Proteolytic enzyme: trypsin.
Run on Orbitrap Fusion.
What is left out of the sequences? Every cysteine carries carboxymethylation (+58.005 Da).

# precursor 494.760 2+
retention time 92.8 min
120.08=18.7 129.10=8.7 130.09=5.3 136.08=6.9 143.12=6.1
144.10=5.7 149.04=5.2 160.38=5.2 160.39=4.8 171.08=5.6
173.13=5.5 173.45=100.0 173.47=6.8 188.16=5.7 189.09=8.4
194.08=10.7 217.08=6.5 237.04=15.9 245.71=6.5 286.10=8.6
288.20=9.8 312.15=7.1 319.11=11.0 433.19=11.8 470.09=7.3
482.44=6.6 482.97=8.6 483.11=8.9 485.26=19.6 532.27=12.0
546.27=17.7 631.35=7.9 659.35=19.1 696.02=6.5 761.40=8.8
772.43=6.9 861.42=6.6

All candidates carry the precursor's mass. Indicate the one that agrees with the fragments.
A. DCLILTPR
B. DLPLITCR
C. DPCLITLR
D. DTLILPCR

DTLILPCR, candidate D.

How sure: 0.98
Fragment annotation:
433.19  y3
546.27  y4
659.35  y5
772.43  y6
217.08  b2
312.15  b3-H2O
189.09  a2